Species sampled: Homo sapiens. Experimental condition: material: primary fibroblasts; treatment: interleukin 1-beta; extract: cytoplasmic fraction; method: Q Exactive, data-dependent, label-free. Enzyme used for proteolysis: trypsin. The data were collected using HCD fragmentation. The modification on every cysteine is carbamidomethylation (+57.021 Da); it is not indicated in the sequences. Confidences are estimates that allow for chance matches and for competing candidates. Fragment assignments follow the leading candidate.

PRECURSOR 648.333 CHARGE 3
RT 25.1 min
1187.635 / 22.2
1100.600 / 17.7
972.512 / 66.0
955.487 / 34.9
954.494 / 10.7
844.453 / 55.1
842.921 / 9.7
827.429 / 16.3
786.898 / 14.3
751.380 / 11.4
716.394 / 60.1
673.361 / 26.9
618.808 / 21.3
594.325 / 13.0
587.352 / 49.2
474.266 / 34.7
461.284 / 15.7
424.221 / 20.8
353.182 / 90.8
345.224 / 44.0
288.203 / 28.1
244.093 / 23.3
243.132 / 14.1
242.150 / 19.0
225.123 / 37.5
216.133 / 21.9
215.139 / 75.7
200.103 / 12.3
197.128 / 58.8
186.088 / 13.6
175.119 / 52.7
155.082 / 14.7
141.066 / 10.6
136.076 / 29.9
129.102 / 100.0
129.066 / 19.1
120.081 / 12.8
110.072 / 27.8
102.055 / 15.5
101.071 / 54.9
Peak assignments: {"101.071": "immonium Q", "102.055": "a1", "175.119": "y1", "186.088": "int(AN)", "200.103": "int(QA)", "215.139": "a2", "216.133": "int(SK)", "225.123": "b2-H2O", "242.150": "int(LQ)", "243.132": "b2", "244.093": "int(NE)", "345.224": "y3", "353.182": "b3-H2O", "424.221": "b4-H2O", "474.266": "y4", "587.352": "y5", "594.325": "y10++", "716.394": "y6", "751.380": "y13++", "786.898": "y14++", "827.429": "y7-NH3", "844.453": "y7", "954.494": "y8-H2O", "955.487": "y8-NH3", "972.512": "y8", "1100.600": "y9", "1187.635": "y10"}
Putative IDs:
  ELQAANESKQQELEAVR: 0.99
Modifications: none | Molecular formula: C80H135N25O31 | Calculated monoisotopic mass: 1941.9756 Da | Cleavages seen: 12 of 16 | Protein's organism: Homo sapiens | Observed mass: 1941.977 Da